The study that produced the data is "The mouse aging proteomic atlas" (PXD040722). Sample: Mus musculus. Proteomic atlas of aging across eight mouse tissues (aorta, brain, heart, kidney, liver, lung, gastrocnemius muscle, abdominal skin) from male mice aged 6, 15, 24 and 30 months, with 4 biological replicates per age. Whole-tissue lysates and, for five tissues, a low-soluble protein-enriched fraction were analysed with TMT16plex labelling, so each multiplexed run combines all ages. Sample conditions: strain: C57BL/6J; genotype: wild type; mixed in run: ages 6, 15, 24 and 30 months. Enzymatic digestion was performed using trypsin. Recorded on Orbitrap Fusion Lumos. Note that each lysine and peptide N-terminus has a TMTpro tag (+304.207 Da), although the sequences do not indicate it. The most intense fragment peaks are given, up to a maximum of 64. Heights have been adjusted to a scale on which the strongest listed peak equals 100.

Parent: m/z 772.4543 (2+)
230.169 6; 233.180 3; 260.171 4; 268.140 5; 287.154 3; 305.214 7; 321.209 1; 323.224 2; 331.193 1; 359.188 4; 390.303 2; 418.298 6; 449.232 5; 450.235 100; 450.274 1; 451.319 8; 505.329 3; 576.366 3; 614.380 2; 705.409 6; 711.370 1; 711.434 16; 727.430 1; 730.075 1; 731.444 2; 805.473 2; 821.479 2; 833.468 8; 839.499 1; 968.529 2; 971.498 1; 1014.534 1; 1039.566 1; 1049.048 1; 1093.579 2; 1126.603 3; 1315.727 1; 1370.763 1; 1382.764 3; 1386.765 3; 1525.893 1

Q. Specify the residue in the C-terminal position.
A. Lysine (K)

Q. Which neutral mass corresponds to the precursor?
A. That works out to 1542.894 Da: (m/z − 1.00728) × 2.

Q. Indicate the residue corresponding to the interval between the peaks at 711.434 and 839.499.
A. Observed 128.065, residue mass 128.059, matched to glutamine (Q).

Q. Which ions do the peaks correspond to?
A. y1 +K = 451.319, y3 +IM[Oxidation] = 711.434, y4 +Q = 839.499, y5 +E = 968.529, b3 +GTL = 576.366, b4 +E = 705.409, b5 +Q = 833.468, b7 +IM[Oxidation] = 1093.579, a5 = 805.473, intact tag = 305.214

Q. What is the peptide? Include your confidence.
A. {"GTLEQIM[Oxidation]K": "probable"}

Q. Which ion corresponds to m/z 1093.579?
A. m/z 1093.579 is labelled b7, which refers to the first 7 residues (GTLEQIM), charge 1+.

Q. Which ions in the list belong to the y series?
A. y1, y3, y4 and y5.